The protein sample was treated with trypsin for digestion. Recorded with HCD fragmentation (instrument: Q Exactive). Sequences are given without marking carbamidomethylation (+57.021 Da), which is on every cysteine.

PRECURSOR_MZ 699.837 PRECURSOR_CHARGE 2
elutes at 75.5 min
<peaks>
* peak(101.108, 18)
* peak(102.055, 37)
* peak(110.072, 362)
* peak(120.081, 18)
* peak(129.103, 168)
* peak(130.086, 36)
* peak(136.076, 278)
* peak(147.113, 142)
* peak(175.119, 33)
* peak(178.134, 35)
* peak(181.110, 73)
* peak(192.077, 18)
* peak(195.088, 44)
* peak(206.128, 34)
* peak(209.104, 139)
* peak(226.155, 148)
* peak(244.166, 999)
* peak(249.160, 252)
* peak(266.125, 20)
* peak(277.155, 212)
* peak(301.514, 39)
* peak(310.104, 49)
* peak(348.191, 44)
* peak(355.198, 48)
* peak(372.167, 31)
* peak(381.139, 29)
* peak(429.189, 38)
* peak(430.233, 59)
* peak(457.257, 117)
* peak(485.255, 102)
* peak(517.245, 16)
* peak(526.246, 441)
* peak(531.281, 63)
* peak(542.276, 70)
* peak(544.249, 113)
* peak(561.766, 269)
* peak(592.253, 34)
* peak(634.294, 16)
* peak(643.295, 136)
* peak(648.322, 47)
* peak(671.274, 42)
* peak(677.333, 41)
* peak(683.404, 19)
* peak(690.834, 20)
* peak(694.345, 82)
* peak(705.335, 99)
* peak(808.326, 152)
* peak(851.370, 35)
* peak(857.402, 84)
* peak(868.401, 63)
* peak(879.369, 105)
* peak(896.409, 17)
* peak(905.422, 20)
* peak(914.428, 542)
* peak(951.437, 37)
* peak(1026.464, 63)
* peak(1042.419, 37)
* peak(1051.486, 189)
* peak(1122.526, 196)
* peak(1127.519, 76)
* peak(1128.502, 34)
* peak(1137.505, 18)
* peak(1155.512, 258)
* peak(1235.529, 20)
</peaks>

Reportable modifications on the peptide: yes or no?
None to report.

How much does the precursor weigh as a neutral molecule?
The calculation (m/z − 1.00728) × 2 returns 1397.659 Da.

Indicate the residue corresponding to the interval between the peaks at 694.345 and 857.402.
The gap equals 163.057 and corresponds to tyrosine (Y), which has a residue mass of 163.063.

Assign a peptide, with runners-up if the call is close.
LYAHGYYTGEPK (0.99)

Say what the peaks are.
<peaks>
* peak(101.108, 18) [K immonium]
* peak(102.055, 37) [E immonium]
* peak(110.072, 362) [H immonium]
* peak(120.081, 18) [unassigned]
* peak(129.103, 168) [y1-H2O]
* peak(130.086, 36) [y1-NH3]
* peak(136.076, 278) [Y immonium]
* peak(147.113, 142) [y1]
* peak(175.119, 33) [unassigned]
* peak(178.134, 35) [unassigned]
* peak(181.110, 73) [int(AH-CO)]
* peak(192.077, 18) [unassigned]
* peak(195.088, 44) [int(HG)]
* peak(206.128, 34) [unassigned]
* peak(209.104, 139) [int(AH)]
* peak(226.155, 148) [y2-H2O]
* peak(244.166, 999) [y2]
* peak(249.160, 252) [a2]
* peak(266.125, 20) [int(AHG)]
* peak(277.155, 212) [b2]
* peak(301.514, 39) [unassigned]
* peak(310.104, 49) [unassigned]
* peak(348.191, 44) [b3]
* peak(355.198, 48) [y3-H2O]
* peak(372.167, 31) [int(YAH)]
* peak(381.139, 29) [unassigned]
* peak(429.189, 38) [int(YAHG)]
* peak(430.233, 59) [y4]
* peak(457.257, 117) [a4]
* peak(485.255, 102) [b4]
* peak(517.245, 16) [y9-H2O^2]
* peak(526.246, 441) [y9^2]
* peak(531.281, 63) [y5]
* peak(542.276, 70) [b5]
* peak(544.249, 113) [unassigned]
* peak(561.766, 269) [y10^2]
* peak(592.253, 34) [unassigned]
* peak(634.294, 16) [y11-H2O^2]
* peak(643.295, 136) [y11^2]
* peak(648.322, 47) [unassigned]
* peak(671.274, 42) [unassigned]
* peak(677.333, 41) [unassigned]
* peak(683.404, 19) [unassigned]
* peak(690.834, 20) [p-H2O^2]
* peak(694.345, 82) [y6]
* peak(705.335, 99) [b6]
* peak(808.326, 152) [unassigned]
* peak(851.370, 35) [unassigned]
* peak(857.402, 84) [y7]
* peak(868.401, 63) [b7]
* peak(879.369, 105) [unassigned]
* peak(896.409, 17) [y8-H2O]
* peak(905.422, 20) [unassigned]
* peak(914.428, 542) [y8]
* peak(951.437, 37) [b8-H2O]
* peak(1026.464, 63) [b9]
* peak(1042.419, 37) [unassigned]
* peak(1051.486, 189) [y9]
* peak(1122.526, 196) [y10]
* peak(1127.519, 76) [a10]
* peak(1128.502, 34) [unassigned]
* peak(1137.505, 18) [b10-H2O]
* peak(1155.512, 258) [b10]
* peak(1235.529, 20) [unassigned]
</peaks>

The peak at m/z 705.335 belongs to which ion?
The signal at m/z 705.335 is annotated b6: the first 6 residues (LYAHGY), charge 1+.

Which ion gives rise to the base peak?
m/z 244.166 is identified as y2, representing the last 2 residues (PK), charge 1+.

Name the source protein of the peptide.
Glutathione S-transferase 3, mitochondrial (MGST3, A0A8V0Y7H9, Gallus gallus), residues 99 to 110.

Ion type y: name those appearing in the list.
y1, y2, y4, y5, y6, y7, y8, y9, y10 and y11.